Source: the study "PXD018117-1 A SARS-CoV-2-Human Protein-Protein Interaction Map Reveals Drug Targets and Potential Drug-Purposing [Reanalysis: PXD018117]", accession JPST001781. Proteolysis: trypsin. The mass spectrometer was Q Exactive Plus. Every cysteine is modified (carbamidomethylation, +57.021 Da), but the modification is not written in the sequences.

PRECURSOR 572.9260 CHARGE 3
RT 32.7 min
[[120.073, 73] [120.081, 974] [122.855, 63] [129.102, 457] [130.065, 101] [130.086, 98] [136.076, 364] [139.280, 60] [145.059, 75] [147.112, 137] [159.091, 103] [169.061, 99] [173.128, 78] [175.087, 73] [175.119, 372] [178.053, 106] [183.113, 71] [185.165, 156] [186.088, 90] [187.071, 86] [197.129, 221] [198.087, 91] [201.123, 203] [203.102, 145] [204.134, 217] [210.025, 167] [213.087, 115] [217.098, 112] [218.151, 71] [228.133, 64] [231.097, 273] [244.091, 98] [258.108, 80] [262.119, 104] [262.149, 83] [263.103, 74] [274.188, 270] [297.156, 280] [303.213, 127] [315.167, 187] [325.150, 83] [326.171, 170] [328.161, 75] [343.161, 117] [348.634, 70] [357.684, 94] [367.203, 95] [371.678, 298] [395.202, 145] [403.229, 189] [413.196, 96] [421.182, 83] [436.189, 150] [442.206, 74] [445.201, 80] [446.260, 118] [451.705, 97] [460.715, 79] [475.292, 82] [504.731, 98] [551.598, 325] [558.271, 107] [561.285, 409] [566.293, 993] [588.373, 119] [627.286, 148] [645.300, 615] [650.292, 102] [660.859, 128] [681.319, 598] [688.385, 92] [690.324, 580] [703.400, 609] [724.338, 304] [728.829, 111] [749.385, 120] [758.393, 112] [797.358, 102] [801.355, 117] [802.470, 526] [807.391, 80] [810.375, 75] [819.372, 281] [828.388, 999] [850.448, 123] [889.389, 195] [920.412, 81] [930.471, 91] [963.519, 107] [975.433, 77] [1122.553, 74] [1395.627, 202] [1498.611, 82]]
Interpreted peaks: {"175.119": "y1", "274.188": "y2", "403.229": "y3", "566.293": "y4", "681.319": "y5", "828.388": "y6", "975.433": "y7", "145.059": "b2", "395.202": "b4", "558.271": "b5", "645.300": "b6", "371.678": "b7++", "889.389": "b8", "445.201": "b8++", "810.375": "y6-H2O", "1395.627": "y11-CH4SO", "627.286": "b6-H2O", "724.338": "b7-H2O", "436.189": "b8-H2O++", "551.598": "p-CH4SO+++", "120.081": "imm(F)", "136.076": "imm(Y)"}
Call: SGLHYSPM[+15.9949]FDYEVR, probability 99%
Molecular formula: C77H109N19O24S
Precursor mass error: -3.0 ppm
Cleavages seen: 11 of 13
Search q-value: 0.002
Neutral mass: 1715.756 Da